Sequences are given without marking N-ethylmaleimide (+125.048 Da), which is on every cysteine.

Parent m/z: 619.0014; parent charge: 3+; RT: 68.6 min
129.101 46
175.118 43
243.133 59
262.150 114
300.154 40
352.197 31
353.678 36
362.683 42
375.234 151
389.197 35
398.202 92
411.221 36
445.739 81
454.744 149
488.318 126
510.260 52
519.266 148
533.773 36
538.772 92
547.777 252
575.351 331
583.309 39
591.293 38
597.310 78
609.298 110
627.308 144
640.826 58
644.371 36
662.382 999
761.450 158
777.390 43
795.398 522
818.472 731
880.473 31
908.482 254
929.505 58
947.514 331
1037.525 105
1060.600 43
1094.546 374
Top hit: TLHSSTPALEGVSSLLSR
Confidence in the match: 0.99
Modifications: none; Elemental formula: C79H135N23O28; Theoretical neutral mass: 1853.9847 Da; Intensity explained: 97%; From protein: BY PROTMAP: gi|472585803|gb|EMS23345.1| inosine/uridine-preferring nucleoside hydrolase [Rhodosporidium toruloides NP11] gi|647395803|emb|CDR37513.1| RHTO0S02e15830g1_1 [Rhodosporidium toruloides] (FGENESH: predicted gene_5.8, A0A0K3CDE1); Protein's organism: Rhodotorula toruloides; Neutral mass: 1853.982 Da; Residues whose order the peaks leave open: T1-H3, S4-T6
Interpreted peaks:
mz,ion
175.118,y1
243.133,int(LE)
262.150,y2
300.154,int(LEG)
352.197,b3
353.678,b7-H2O++
362.683,b7++
375.234,y3
389.197,b8-H2O++
398.202,b8++
411.221,int(PALE)
445.739,b9-H2O++
454.744,b9++
488.318,y4
510.260,b10-H2O++
519.266,b10++
538.772,b11-H2O++
547.777,b11++
575.351,y5
597.310,b12++
609.298,b6-H2O
627.308,b6
640.826,b13++
644.371,y6-H2O
662.382,y6
761.450,y7
777.390,b8-H2O
795.398,b8
818.472,y8
908.482,b9
929.505,y9-H2O
947.514,y9
1037.525,b10
1060.600,y10
1094.546,b11

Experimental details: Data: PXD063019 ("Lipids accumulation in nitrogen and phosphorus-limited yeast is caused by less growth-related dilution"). The study covers Yarrowia lipolytica and Rhodotorula toruloides. Sample details: strain: IFO0880; material: cells; method: label-free data-dependent acquisition, Orbitrap Fusion Lumos. The proteins were cleaved with trypsin. The data were collected using HCD fragmentation.